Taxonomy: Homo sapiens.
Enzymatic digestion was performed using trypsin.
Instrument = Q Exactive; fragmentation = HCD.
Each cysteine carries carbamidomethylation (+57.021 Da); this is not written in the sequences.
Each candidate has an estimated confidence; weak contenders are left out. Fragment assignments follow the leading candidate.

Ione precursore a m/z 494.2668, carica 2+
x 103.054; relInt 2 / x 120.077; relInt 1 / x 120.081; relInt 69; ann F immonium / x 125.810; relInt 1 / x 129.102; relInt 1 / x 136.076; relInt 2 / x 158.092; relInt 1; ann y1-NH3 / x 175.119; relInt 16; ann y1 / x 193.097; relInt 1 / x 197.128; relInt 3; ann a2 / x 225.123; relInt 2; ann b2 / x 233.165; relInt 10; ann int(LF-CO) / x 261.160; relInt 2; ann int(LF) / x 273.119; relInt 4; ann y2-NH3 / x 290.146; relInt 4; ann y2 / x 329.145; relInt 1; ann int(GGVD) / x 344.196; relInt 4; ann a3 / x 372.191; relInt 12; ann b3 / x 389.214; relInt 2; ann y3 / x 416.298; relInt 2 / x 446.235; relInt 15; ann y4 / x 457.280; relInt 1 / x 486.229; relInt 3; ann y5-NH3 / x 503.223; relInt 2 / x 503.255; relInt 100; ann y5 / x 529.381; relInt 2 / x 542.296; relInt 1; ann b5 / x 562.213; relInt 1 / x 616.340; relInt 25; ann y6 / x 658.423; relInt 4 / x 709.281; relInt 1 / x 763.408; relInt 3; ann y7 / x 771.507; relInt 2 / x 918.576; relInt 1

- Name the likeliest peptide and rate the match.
  [Gln->pyro-Glu]-QLFLGGVDR (confidence 99%)

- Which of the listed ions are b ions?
  b2, b3 and b5.